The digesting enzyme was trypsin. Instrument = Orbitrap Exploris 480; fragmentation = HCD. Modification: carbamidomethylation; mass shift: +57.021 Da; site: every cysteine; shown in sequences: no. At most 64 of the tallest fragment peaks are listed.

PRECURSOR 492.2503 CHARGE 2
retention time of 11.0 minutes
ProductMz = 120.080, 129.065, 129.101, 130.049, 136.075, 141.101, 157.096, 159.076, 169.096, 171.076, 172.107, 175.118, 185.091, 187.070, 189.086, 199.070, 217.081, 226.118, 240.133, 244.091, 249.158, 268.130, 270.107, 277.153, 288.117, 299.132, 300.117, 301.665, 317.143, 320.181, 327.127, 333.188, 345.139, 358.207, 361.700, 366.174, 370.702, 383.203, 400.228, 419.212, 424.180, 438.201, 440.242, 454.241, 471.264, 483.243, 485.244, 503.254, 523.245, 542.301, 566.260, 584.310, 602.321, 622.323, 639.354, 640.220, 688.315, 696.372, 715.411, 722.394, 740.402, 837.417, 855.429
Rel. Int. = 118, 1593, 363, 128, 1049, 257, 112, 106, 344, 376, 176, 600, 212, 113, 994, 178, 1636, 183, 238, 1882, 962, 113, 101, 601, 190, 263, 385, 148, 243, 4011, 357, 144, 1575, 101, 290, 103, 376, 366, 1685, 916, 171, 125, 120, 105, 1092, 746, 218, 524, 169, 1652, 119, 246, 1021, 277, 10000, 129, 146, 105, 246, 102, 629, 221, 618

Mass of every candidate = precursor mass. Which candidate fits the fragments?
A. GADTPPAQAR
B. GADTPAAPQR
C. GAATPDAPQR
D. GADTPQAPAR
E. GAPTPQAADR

Choice B, GADTPAAPQR.

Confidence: high
Assignments: 175.118 y1; 400.228 y3; 471.264 y4; 542.301 y5; 639.354 y6; 320.181 y6^2+; 740.402 y7; 370.702 y7^2+; 855.429 y8; 129.065 b2; 244.091 b3; 345.139 b4; 383.203 y3-NH3; 454.241 y4-NH3; 622.323 y6-NH3; 722.394 y7-H2O; 361.700 y7-H2O^2+; 837.417 y8-H2O; 419.212 y8-H2O^2+; 327.127 b4-H2O; 424.180 b5-H2O; 566.260 b7-H2O; 317.143 a4; 483.243 parent-H2O^2+; 141.101 int. PA-CO; 159.076 int. AD-CO; 169.096 int. PA; 187.070 int. AD; 189.086 int. DT-CO; 199.070 int. DT-H2O; 217.081 int. DT; 226.118 int. PQ; 240.133 int. PAA; 270.107 int. ADT-H2O; 288.117 int. ADT